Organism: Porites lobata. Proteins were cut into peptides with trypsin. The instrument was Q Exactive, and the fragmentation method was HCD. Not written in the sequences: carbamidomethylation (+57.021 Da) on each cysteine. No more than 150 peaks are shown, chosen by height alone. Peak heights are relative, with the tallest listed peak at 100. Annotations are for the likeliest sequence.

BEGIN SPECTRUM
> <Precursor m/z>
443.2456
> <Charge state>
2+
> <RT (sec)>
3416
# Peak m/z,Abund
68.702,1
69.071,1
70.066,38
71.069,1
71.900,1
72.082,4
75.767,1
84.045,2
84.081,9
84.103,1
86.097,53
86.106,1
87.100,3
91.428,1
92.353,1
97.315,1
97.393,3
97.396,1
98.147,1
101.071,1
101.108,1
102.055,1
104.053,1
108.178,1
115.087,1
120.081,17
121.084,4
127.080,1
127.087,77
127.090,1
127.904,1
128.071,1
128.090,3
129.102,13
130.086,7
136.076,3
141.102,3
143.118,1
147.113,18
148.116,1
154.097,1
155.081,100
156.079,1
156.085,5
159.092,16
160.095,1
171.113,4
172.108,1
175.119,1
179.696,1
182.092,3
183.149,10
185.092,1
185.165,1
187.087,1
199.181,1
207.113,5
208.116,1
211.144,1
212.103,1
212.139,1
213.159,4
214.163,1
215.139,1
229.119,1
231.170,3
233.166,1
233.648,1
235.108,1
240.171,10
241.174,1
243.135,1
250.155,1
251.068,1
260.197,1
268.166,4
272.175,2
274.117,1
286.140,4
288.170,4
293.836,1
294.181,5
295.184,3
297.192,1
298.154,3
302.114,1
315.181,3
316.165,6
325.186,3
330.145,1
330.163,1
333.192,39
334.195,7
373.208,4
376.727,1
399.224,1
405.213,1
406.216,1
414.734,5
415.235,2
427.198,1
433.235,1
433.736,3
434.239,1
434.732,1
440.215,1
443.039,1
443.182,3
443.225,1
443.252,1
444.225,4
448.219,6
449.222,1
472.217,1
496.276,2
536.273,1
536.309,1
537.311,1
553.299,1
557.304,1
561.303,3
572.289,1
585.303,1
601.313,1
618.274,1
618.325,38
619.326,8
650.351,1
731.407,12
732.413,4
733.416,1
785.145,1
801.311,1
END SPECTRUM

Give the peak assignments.
y(1): 147.113
y(2): 333.192
y(3): 448.219
y(4): 561.303
y(5): 618.325
y(6): 731.407
y(7)(2+): 414.734
b(2): 155.081
b(3): 268.166
b(4): 325.186
b(6): 553.299
y(1)-H2O: 129.102
y(1)-NH3: 130.086
y(2)-H2O: 315.181
y(2)-NH3: 316.165
b(3)-H2O: 250.155
a(2): 127.087
a(3): 240.171
a(4): 297.192
precursor-NH3(2+): 434.732
int IG-CO: 143.118
int IG: 171.113
int PI-CO: 183.149
int PI: 211.144
int LD: 229.119
int DW-CO: 274.117
int GLD: 286.140
int DW: 302.114
int IGLD: 399.224
int GLDW: 472.217
int PIGLD: 496.276
imm P: 70.066
imm K-NH3: 84.081
imm L/I: 86.097
imm K: 101.108
imm W: 159.092
imm P+i: 71.069
imm L/I+i: 87.100
y(1)+i: 148.116
b(2)+i: 156.085
imm W+i: 160.095
a(3)+i: 241.174
y(2)+i: 334.195
y(7)(2+)+i: 415.235
y(3)+i: 449.222
y(5)+i: 619.326
y(6)+i: 732.413
y(6)+2i: 733.416

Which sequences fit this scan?
GPIGLDWK, 0.99

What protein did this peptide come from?
Arachidonate 5-lipoxygenase (PLOB_00035585, A0ABN8N1B6), residues 310 to 317; it is shared, with other genes numbering 3.

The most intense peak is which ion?
The peak at m/z 155.081 is assigned to b(2), which represents the first 2 residues (GP), charge 1+.

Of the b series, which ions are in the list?
b2, b3, b4 and b6.

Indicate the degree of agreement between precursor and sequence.
The expected m/z is 443.2451, making the error +1.2 ppm.